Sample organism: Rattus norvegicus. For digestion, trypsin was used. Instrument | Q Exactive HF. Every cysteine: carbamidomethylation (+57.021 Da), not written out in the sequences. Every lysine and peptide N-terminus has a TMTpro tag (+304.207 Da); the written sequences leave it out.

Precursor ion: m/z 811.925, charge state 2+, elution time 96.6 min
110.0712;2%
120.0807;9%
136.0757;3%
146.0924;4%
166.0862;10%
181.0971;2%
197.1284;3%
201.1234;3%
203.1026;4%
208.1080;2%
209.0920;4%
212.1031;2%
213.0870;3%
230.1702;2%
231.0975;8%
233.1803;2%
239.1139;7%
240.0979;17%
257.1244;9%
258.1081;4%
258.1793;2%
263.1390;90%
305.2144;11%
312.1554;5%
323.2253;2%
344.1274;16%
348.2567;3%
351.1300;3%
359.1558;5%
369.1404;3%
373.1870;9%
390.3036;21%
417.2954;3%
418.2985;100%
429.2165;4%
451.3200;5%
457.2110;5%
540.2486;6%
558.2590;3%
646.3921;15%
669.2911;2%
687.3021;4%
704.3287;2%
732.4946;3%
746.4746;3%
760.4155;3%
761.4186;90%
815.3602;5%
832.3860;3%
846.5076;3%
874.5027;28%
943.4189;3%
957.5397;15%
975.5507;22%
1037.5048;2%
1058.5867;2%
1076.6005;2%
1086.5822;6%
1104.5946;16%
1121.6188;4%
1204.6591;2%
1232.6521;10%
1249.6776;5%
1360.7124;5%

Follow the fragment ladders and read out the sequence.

The precursor is at m/z 811.925, its charge is 2+, and its neutral mass is 1621.835 Da.

b series read N-terminus first; origin at a proton (1.007):
b1 418.2985: +417.2912 = L/I with the terminal +304.21
b3 646.3921: +228.0936 = a mass that would fit D + L/I, or E + V, or M + P, or N + N
b4 761.4186: +115.0265 = D
b5 874.5027: +113.0841 = L/I
b6 975.5507: +101.0480 = T
b7 1104.5946: +129.0439 = E
b8 1232.6521: +128.0575 = Q
b9 1360.7124: +128.0603 = Q
Mass difference, last b ion to MH+ minus H2O: 244.12 = a mass that would fit F + P, or L/I + M

These steps get as far as L{228.0936}DLTEQQ{244.12}, leaving the gaps open. L = Leu or Ile.

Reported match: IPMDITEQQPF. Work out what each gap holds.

228.0936: PM, 228.093 by calculation
244.12: PF, 244.121 by calculation
The peptide's calculated mass is 1621.835 Da.

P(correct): 99%
Peak identities:
y(1) 166.0862
y(2) 263.1390
b(1) 418.2985
b(3) 646.3921
b(4) 761.4186
b(5) 874.5027
b(6) 975.5507
b(7) 1104.5946
b(8) 1232.6521
b(9) 1360.7124
y(3)-H2O 373.1870
b(6)-H2O 957.5397
b(7)-H2O 1086.5822
a(1) 390.3036
a(5) 846.5076
a(7) 1076.6005
a(8) 1204.6591
internal TE-CO 203.1026
internal TE-H2O 213.0870
internal TE 231.0975
internal EQ-H2O 240.0979
internal QQ 257.1244
internal EQ 258.1081
internal PMD 344.1274
internal TEQ 359.1558
internal PMDI 457.2110
internal PMDIT 558.2590
internal PMDITE 687.3021
immonium F 120.0807
cleaved tag 305.2144